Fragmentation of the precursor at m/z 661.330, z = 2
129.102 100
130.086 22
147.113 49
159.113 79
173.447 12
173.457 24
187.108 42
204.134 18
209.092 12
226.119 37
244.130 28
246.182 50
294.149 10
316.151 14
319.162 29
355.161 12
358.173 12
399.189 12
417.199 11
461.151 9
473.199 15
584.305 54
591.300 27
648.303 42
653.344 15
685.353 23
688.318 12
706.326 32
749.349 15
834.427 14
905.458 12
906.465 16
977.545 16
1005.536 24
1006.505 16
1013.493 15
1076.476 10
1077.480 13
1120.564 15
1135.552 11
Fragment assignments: 129.102 is y1-H2O+ | 159.113 is a2+ | 246.182 is y2+ | 147.113 is y1+ | 187.108 is b2+ | 706.326 is y6+ | 244.130 is internal KN(deam) | 591.300 is y5+ | 130.086 is y1-NH3+ | 1006.505 is y9+ | 316.151 is b3+ | 834.427 is y7+ | 1077.480 is b10+ isotope | 688.318 is y6-H2O+ | 905.458 is y8+ | 399.189 is b4-H2O+ | 1135.552 is y10+ | 417.199 is b4+ | 1076.476 is b10+ | 461.151 is internal N(deam)TED
Leading candidate: SVETAKN(deam)TEDVK - 99%
Modified residues: deamidation on N7 | Formula: C54H92N14O24 | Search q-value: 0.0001 | Source protein: MORN repeat protein (HMPREF0397_0542, D5RBF7) | Measured neutral mass: 1320.645 Da | Order not fixed by the main ion series: S1-V2, T8-D10

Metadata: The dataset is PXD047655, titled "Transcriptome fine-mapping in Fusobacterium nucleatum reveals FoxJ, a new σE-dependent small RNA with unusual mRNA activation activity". The origin of the sample is Fusobacterium nucleatum subsp. nucleatum ATCC 23726. Experimental condition: strain: ATCC 23726; material: cells; genome: NZ_CP028109.1. The proteins had been digested by trypsin. Fragment spectra were generated by HCD and measured on Orbitrap Fusion.